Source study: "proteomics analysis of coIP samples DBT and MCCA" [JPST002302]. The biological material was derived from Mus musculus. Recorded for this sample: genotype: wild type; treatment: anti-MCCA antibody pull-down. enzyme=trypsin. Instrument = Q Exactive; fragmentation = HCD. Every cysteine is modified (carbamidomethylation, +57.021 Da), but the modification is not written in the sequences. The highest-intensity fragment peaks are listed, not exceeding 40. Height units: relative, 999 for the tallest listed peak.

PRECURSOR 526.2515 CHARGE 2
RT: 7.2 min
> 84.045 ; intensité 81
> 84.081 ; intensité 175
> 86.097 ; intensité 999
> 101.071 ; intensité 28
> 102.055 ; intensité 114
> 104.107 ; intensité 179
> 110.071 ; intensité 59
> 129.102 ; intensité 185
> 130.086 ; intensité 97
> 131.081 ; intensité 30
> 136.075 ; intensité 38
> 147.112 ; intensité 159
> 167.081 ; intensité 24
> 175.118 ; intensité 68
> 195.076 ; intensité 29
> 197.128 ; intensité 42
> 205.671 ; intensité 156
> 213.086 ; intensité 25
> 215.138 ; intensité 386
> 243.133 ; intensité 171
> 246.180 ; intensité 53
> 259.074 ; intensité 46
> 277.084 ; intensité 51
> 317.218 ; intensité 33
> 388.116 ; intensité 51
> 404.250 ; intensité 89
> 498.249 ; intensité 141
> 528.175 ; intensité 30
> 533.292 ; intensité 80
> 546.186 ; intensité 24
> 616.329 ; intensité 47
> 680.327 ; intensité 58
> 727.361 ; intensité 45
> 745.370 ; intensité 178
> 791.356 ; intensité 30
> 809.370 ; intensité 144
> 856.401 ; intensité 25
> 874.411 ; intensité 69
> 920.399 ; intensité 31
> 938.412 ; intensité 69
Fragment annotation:
- 147.112: y1 +K
- 246.180: y2 +V
- 317.218: y3 +A
- 404.250: y4 +S
- 533.292: y5 +E
- 680.327: y6 +M[Oxidation]
- 809.370: y7 +E
- 938.412: y8 +Q[Deamidated]
- 243.133: b2 +LQ[Deamidated]
- 129.102: y1-H2O
- 130.086: y1-NH3
- 616.329: y6-CH4SO
- 745.370: y7-CH4SO
- 791.356: y7-H2O
- 874.411: y8-CH4SO
- 920.399: y8-H2O
- 215.138: a2
- 259.074: int. EM[Oxidation]-H2O
- 277.084: int. EM[Oxidation]
- 84.045: imm(E-H2O)
- 84.081: imm(K-NH3)
- 86.097: imm(L/I)
- 102.055: imm(E)
Shortlist:
#1 LQ[Deamidated]EM[Oxidation]ESAVK: 0.99
Modified residues: deamidation on Q2 and oxidation on M4 | Molecular formula: C43H74N10O18S | Cleavages seen: 8 of 8 | Source protein: Myosin-9 (Myh9, Q8VDD5) | Location: 1794-1802 | Measured neutral mass: 1050.488 Da